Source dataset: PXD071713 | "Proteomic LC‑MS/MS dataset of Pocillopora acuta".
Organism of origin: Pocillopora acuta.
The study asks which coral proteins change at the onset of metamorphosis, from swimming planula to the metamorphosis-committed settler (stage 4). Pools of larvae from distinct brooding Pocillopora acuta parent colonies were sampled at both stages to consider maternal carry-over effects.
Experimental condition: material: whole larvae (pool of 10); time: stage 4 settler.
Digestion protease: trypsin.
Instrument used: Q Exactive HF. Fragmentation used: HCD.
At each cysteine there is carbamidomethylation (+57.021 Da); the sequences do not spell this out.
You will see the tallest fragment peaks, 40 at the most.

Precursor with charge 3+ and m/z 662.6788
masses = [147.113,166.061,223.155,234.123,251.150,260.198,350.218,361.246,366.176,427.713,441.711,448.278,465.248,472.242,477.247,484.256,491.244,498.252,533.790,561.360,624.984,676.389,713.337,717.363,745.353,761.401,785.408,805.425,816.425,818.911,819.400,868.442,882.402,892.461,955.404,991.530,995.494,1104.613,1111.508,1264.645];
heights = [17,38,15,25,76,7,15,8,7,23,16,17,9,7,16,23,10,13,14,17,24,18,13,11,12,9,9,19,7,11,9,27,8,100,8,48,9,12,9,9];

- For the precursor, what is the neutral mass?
  Mass (neutral) 1985.015 Da, computed as (m/z − 1.00728) × 3.

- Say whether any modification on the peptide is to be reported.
  No, none to report.

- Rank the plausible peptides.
  IHVDKECLVSEDISTLK
Certainty: 99%

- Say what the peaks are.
  y1 at 147.11 | a2 at 223.16 | b2 at 251.15 | y2 at 260.20 | b3 at 350.22 | y3 at 361.25 | b7++ at 441.71 | y4 at 448.28 | b4 at 465.25 | int(VDKE) at 472.24 | b8++ at 498.25 | y5 at 561.36 | y16+++ at 624.98 | y6 at 676.39 | b12++ at 713.34 | y13++ at 761.40 | y7 at 805.43 | y14++ at 818.91 | y15++ at 868.44 | y8 at 892.46 | y9 at 991.53 | b8 at 995.49 | y10 at 1104.61 | y11 at 1264.65